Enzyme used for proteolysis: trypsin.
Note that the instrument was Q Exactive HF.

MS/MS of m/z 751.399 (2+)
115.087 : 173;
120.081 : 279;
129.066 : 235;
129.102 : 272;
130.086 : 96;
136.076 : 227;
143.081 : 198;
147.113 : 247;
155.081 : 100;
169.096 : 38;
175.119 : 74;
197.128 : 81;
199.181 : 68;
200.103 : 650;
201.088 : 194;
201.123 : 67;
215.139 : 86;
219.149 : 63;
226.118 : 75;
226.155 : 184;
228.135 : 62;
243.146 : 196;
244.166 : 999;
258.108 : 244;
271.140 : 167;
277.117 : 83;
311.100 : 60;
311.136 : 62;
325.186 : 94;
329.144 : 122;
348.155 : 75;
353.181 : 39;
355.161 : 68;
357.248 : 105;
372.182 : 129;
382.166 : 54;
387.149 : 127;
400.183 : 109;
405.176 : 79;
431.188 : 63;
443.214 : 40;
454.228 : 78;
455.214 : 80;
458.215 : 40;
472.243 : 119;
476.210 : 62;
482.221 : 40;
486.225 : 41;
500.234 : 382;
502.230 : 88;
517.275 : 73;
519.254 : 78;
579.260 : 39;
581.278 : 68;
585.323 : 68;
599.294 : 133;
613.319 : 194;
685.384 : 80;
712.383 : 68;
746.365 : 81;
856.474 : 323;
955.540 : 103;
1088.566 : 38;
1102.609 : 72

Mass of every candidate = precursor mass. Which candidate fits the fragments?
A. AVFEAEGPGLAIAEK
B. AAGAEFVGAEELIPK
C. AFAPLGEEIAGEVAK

B, that is, AAGAEFVGAEELIPK. b and y ions that find a matching peak: 1 for A, 10 for B and 1 for C.

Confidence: high, 99%
Peak identities:
115.087  a2
120.081  F immonium
129.066  int. AG
129.102  y1-18
130.086  y1-17
143.081  b2
147.113  y1
200.103  b3
201.088  int. AE
226.155  y2-18
228.135  int. VGA
243.146  a4
244.166  y2
258.108  int. GAE
271.140  b4
277.117  int. EF
329.144  int. AGAE
348.155  int. AEF
357.248  y3
372.182  a5
382.166  b5-18
387.149  int. GAEE
400.183  b5
405.176  int. GAEF
443.214  int. AEEL
856.474  y8
955.540  y9
1102.609  y10